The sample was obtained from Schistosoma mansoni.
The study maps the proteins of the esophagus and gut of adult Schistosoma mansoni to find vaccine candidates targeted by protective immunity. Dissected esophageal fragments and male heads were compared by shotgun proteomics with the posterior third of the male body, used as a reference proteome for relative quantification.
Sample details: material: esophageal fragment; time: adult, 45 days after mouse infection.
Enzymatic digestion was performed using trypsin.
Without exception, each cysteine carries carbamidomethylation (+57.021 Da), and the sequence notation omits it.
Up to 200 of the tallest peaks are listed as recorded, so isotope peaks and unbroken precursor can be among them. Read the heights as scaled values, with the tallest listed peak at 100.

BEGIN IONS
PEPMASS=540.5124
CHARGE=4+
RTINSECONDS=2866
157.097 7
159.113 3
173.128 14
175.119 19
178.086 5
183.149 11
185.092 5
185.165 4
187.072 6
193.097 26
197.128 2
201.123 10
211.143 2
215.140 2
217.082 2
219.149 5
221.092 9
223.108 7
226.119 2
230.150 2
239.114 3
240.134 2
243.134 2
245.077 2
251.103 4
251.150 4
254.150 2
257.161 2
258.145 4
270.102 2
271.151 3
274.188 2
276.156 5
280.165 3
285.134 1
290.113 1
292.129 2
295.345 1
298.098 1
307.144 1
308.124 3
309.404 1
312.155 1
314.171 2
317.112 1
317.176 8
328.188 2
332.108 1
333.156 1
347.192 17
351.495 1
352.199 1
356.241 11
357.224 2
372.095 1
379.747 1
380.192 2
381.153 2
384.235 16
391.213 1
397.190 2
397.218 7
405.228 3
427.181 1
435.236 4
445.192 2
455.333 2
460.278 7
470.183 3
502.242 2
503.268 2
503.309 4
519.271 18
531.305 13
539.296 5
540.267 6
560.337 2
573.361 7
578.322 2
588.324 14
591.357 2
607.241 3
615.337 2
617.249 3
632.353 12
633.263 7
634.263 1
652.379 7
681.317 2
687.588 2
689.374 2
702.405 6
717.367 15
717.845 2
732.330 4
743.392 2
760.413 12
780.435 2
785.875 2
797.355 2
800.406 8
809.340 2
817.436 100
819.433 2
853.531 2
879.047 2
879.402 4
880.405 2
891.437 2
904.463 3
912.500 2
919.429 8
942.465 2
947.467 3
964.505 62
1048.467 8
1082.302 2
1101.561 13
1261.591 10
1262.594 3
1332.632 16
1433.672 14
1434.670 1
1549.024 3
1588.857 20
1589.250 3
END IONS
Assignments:
* 175.119 = y1
* 274.188 = y2
* 405.228 = y3
* 519.271 = y4
* 632.353 = y5
* 760.413 = y6
* 817.436 = y7
* 964.505 = y8
* 1101.561 = y9
* 1261.591 = y10
* 1332.632 = y11
* 1433.672 = y12
* 785.875 = y13++
* 292.129 = b3
* 257.161 = y2-NH3
* 502.242 = y4-NH3
* 743.392 = y6-NH3
* 800.406 = y7-NH3
* 157.097 = SP-CO internal
* 183.149 = PL-CO internal
* 185.092 = SP internal
* 193.097 = GY-CO internal
* 211.143 = PL internal
* 221.092 = GY internal
* 223.108 = YS-CO internal
* 239.114 = HT internal
* 251.103 = YS internal
* 251.150 = LH internal
* 270.102 = CH-CO internal
* 285.134 = HF internal
* 290.113 = GYS-H2O internal
* 298.098 = CH internal
* 308.124 = GYS internal
* 333.156 = FGQ internal
* 352.199 = LHT internal
* 435.236 = SPLH internal
* 470.183 = HTAC internal
* 1262.594 = y10 iso1
* 1434.670 = y12 iso1
Plausible peptides:
1. AGYSPLHTACHFGQINMVR | very strong, 99%
Modifications: only the fixed ones
Calculated monoisotopic mass: 2158.0200 Da
Bonds covered: 14 of 18
Measured neutral mass: 2158.020 Da
Further peaks fit a co-eluting peptide: RNIFGESDELIAEK, charge 3, m/z 540.95; its peaks: b2 271.151, y2 276.156, y3 347.192, b3 384.235, y4 460.278, b4 531.305, y5 573.361, b5 588.324, y6 702.405, b6 717.367, y8 904.463, b8 919.429, b9 1048.467